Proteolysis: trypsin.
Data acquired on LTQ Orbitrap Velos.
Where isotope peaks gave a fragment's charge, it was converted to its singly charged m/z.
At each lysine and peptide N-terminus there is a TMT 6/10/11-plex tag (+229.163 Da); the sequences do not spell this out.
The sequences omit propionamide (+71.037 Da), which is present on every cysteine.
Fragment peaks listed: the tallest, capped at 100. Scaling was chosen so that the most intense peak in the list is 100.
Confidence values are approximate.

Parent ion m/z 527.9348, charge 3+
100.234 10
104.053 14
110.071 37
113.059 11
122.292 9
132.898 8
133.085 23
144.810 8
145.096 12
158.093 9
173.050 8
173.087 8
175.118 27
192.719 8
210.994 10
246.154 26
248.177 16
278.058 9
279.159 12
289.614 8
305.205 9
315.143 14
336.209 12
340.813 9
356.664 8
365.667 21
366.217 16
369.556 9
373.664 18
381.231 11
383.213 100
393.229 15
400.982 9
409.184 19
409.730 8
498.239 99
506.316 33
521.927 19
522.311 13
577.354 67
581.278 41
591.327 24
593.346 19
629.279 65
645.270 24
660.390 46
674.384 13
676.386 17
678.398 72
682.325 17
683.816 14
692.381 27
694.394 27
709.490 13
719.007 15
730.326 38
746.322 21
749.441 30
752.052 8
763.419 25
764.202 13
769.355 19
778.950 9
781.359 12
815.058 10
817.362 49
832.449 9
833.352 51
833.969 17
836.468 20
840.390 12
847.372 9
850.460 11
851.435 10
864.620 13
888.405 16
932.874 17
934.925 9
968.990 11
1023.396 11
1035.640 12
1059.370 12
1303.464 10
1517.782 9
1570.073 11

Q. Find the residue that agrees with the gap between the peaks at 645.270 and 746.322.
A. The residue matching the gap of 101.052 is threonine (T), residue mass 101.048.

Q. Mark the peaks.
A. 175.118 (y1 +R), 246.154 (y2 +A), 383.213 (y3 +H), 498.239 (y4 +D), 645.270 (y5 +M[Oxidation]), 746.322 (y6 +T), 373.664 (y6++), 833.352 (y7 +S), 393.229 (b1 +Y), 506.316 (b2 +L), 577.354 (b3 +A), 678.398 (b4 +T), 749.441 (b5 +A), 836.468 (b6 +S), 158.093 (y1-NH3), 581.278 (y5-CH4SO), 682.325 (y6-CH4SO), 769.355 (y7-CH4SO), 840.390 (y8-CH4SO), 660.390 (b4-H2O), 521.927 (prec-H2O+++), 104.053 (imm(M)), 110.071 (imm(H))

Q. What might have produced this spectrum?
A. YLATASTM[Oxidation]DHAR
Probability correct: 0.99

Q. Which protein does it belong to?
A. Myelin basic protein (Mbp, P04370), residues 146 to 157.

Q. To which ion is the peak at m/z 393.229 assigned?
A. It is b1 at m/z 393.229: the first residue (Y), charge 1+.

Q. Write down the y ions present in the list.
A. y1, y2, y3, y4, y5, y6 and y7.